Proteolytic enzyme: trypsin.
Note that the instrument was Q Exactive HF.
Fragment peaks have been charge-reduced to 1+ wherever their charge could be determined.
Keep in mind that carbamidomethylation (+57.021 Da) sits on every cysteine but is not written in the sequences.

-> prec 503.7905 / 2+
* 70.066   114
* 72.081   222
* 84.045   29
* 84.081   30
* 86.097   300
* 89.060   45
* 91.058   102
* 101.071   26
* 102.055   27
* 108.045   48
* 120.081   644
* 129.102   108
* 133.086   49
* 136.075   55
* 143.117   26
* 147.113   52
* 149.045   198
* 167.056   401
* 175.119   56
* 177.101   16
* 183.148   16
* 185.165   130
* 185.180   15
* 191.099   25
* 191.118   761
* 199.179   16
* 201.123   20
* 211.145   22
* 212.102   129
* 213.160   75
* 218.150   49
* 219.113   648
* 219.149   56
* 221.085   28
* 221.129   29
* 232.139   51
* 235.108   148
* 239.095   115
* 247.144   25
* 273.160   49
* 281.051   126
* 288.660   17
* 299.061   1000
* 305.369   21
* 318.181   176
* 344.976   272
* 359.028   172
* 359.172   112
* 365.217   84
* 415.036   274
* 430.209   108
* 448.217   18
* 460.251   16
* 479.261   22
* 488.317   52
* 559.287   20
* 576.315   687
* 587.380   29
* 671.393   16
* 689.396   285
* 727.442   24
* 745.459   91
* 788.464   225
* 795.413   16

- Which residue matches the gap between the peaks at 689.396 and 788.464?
  Delta = 99.068; match: valine (V) (residue mass 99.068).

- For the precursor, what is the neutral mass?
  M = (m/z − 1.00728) × 2 = 1005.566 Da.

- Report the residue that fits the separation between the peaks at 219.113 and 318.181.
  It works out to 99.068, which fits valine (V) (residue mass 99.068).

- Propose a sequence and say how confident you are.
  AFVLPNFAK
Reliability: 99%
Other possibilities: n/a

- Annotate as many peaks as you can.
  y1: 147.113
y2: 218.150
y3: 365.217
y4: 479.261
y5: 576.315
y5++: 288.660
y6: 689.396
y7: 788.464
b2: 219.113
b3: 318.181
y1-H2O: 129.102
y2-NH3: 201.123
y5-NH3: 559.287
a2: 191.118
LP-CO internal: 183.148
VL-CO internal: 185.165
LP internal: 211.145
PN internal: 212.102
VL internal: 213.160
FV-CO internal: 219.149
FV internal: 247.144
PNF internal: 359.172
PNFA internal: 430.209
imm(P): 70.066
imm(V): 72.081
imm(K-NH3): 84.081
imm(L/I): 86.097
imm(F): 120.081

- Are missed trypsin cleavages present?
  None present.

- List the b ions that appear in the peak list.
  b2 and b3.

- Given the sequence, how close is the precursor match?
  Theoretical m/z = 503.7897, thus error = +1.7 ppm.

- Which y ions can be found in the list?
  y1, y2, y3, y4, y5, y6 and y7.